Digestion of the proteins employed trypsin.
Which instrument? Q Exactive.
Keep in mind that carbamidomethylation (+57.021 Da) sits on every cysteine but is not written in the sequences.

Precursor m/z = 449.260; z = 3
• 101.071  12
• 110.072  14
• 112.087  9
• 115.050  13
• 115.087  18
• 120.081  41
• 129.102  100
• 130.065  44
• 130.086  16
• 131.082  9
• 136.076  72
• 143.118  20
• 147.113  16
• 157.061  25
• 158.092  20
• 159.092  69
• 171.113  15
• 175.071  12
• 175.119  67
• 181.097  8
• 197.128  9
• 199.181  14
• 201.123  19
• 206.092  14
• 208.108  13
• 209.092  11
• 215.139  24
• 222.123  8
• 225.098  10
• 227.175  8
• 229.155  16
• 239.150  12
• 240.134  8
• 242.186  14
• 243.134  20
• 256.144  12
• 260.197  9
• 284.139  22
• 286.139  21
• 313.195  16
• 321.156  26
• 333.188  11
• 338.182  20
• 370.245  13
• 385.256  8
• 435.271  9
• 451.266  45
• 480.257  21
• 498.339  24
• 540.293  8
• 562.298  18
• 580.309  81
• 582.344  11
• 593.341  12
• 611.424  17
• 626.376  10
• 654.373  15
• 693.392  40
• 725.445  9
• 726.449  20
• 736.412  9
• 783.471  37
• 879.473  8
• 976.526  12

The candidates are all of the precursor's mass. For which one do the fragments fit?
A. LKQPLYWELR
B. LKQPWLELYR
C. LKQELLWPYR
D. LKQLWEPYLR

B, which is LKQPWLELYR. Tally of matched b and y ions: 5 for A, 9 for B, 6 for C and 5 for D.

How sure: very high
Peak labels: 101.071 [Imm-Q] | 112.087 [Imm-R-NH3] | 136.076 [Imm-Y] | 158.092 [y1-NH3] | 159.092 [Imm-W] | 175.119 [y1] | 242.186 [b2] | 321.156 [y2-NH3] | 338.182 [y2] | 370.245 [b3] | 451.266 [y3] | 480.257 [y7-NH3++] | 540.293 [KQPW internal] | 562.298 [y4-H2O] | 580.309 [y4] | 693.392 [y5] | 879.473 [y6] | 976.526 [y7]